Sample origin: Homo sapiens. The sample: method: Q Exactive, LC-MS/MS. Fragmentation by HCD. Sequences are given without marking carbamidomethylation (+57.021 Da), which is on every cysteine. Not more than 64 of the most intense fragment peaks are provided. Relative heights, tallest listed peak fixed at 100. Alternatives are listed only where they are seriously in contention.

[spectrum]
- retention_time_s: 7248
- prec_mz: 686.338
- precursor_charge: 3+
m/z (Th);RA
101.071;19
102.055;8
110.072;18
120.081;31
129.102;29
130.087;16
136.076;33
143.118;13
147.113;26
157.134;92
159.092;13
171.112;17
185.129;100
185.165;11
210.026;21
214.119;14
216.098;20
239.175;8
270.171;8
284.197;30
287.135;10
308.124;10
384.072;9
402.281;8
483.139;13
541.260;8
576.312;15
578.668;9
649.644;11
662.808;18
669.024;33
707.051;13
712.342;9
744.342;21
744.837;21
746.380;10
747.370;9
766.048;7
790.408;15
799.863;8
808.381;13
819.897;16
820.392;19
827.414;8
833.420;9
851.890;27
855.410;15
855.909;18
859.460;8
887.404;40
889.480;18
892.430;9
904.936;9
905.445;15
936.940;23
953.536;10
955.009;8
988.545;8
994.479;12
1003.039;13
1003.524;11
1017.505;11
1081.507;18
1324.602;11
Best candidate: ALVASQYGWSGNM(ox)ERIMK
Probability: 75%
Other possibilities: ALVASQYGWSGNMERIM(ox)K [25%]
Precursor neutral mass: 2055.992 Da
Marked peaks, taking the likeliest candidate: y1 147.113; y8 994.479; y9 1081.507; y9++ 541.260; y11 1324.602; y11++ 662.808; y12++ 744.342; y13++ 808.381; y14++ 851.890; y15++ 887.404; y16++ 936.940; b2 185.129; b3 284.197; b8 790.408; y1-H2O 129.102; y1-NH3 130.087; y12-CH4SO++ 712.342; y13-NH3++ 799.863; y15-CH4SO++ 855.410; y16-CH4SO++ 904.936; a2 157.134; internal VA-CO 143.118; internal VA 171.112; internal SQ 216.098; internal ASQ 287.135; immonium Q 101.071; immonium E 102.055; immonium Y 136.076; immonium W 159.092; y12++ M+1 744.837; y15-CH4SO++ M+1 855.909; y16-CH4SO++ M+1 905.445